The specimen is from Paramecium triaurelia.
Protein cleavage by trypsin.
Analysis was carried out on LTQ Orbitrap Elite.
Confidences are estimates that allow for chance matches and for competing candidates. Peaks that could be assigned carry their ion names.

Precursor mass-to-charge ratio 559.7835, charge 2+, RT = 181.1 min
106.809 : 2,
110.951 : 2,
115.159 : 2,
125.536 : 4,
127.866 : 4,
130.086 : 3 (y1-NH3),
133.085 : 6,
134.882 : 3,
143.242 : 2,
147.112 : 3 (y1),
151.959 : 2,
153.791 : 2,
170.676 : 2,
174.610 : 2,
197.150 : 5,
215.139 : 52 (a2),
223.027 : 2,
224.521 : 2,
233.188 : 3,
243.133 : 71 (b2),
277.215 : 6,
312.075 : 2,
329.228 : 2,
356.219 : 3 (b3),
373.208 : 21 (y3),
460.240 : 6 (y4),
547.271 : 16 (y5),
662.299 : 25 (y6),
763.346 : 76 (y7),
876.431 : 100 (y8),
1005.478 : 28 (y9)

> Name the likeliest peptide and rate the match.
#1 LEITDSSPEK 99%

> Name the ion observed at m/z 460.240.
The peak at m/z 460.240 is the ion y4, which here means the last 4 residues (SPEK), charge 1+.

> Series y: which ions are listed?
y1, y3, y4, y5, y6, y7, y8 and y9.

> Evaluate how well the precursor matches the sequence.
Referenced to the computed m/z of 559.7824, the error is +1.9 ppm.